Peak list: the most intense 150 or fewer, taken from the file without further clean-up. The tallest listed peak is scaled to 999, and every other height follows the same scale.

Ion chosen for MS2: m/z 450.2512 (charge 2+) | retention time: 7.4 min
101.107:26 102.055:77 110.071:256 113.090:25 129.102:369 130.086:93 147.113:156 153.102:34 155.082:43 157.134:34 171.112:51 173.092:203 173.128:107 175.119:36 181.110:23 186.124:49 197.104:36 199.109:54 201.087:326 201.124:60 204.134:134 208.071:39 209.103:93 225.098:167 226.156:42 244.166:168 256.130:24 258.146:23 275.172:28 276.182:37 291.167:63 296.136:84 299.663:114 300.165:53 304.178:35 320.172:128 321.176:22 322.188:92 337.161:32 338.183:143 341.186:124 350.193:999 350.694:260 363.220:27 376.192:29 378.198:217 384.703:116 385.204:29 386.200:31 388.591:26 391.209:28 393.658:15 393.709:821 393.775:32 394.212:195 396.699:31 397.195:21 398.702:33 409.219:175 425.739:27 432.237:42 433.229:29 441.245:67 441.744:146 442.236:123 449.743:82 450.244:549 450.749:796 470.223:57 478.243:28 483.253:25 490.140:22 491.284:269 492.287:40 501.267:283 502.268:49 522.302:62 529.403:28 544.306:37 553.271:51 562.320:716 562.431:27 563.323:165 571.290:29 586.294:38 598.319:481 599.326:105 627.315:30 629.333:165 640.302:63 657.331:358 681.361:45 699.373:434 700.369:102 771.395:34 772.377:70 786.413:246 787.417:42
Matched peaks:
101.107 → imm K
110.071 → imm H
129.102 → y1-H2O
130.086 → y1-NH3
147.113 → y1
173.128 → a2
181.110 → internal HA-CO
186.124 → y2-H2O
197.104 → internal SH-CO
201.124 → b2
204.134 → y2
209.103 → internal HA
225.098 → internal SH
291.167 → y3
296.136 → internal SHA
320.172 → b3-H2O
321.176 → b3-H2O 13C
322.188 → internal HAI
338.183 → b3
341.186 → y7-H2O++
350.193 → y7++
350.694 → y7++ 13C
378.198 → y4
384.703 → y8-H2O++
385.204 → y8-H2O++ 13C
391.209 → b4-H2O
393.709 → y8++
394.212 → y8++ 13C
409.219 → b4
441.245 → prec-H2O++
441.744 → prec-NH3++
491.284 → y5
492.287 → y5 13C
522.302 → b5
544.306 → y6-H2O
562.320 → y6
563.323 → y6 13C
681.361 → y7-H2O
699.373 → y7
786.413 → y8
787.417 → y8 13C
Proposed peptide: ISHAISSGK
Confidence: near certain
PTMs: none
Formula: C38H66N12O13
Cleavages seen: 8 of 8
Protein: Uncharacterized protein (Amuc_1910, B2UNK8)
Protein positions: 270-278
Neutral mass: 898.488 Da
Residues the ladder does not order: none

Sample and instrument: The sample is from Akkermansia muciniphila ATCC BAA-835. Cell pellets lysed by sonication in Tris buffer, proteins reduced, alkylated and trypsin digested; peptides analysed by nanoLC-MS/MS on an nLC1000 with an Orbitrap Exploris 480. The sample was digested using trypsin. MS2 spectra: HCD, acquired on Orbitrap Exploris 480.